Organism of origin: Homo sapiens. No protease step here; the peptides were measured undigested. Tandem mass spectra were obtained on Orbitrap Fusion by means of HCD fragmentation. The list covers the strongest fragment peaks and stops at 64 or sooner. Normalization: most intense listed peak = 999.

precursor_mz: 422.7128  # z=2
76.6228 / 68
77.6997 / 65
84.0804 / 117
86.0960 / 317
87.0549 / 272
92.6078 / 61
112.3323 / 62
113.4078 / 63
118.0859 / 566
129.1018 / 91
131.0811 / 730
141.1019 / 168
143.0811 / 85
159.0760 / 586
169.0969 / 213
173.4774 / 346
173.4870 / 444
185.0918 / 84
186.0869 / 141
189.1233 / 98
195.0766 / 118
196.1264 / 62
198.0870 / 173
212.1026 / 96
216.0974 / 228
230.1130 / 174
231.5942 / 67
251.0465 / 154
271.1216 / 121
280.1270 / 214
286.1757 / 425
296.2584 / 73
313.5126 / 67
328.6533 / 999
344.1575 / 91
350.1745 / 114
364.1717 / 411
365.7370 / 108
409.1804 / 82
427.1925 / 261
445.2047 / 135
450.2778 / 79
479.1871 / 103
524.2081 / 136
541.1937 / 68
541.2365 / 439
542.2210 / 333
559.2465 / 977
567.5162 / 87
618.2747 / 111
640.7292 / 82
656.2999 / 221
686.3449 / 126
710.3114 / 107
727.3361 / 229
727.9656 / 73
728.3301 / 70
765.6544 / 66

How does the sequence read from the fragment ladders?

Neutral mass 843.411 Da (precursor m/z 422.7128, 2+).

y ions, from the C-terminus, starting at water plus a proton (19.018):
y1 118.0859: +99.0681 = V
y2 189.1233: +71.0374 = A
y3 286.1757: +97.0524 = P
y(n) 686.3449: +400.1692 = an unresolved gap
The last y ion falls 158.07 short of MH+, which corresponds to a gap, perhaps A + S, or G + T

The b series is read from the N-terminus and starts from a proton (1.007):
b2 159.0760: +158.0687 = a gap, perhaps A + S, or G + T
b3 230.1130: +71.0370 = A
b4 344.1575: +114.0445 = N
b5 445.2047: +101.0472 = T
b6 559.2465: +114.0418 = N
b7 656.2999: +97.0534 = P
b8 727.3361: +71.0362 = A
Last b -> MH+ - H2O (whole peptide): 99.07 = V

What the steps support is [gap 158.0687]ANTNPAV; they leave the rest open.

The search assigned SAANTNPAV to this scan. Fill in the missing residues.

158.0687 Da is SA, whose residues add up to 158.069.
Total: 843.409 Da calculated, 843.411 Da from the precursor.

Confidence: 99%
Fragment ions:
- 87.0549: imm(N)
- 118.0859: y(1)
- 131.0811: a(2)
- 141.1019: PA-CO internal
- 143.0811: AA internal
- 159.0760: b(2)
- 169.0969: PA internal
- 186.0869: AN internal
- 189.1233: y(2)
- 198.0870: NT-H2O internal
- 212.1026: b(3)-H2O
- 216.0974: NT internal
- 230.1130: b(3)
- 286.1757: y(3)
- 344.1575: b(4)
- 427.1925: b(5)-H2O
- 445.2047: b(5)
- 541.2365: b(6)-H2O
- 542.2210: b(6)-NH3
- 559.2465: b(6)
- 656.2999: b(7)
- 686.3449: y(7)
- 710.3114: b(8)-NH3
- 727.3361: b(8)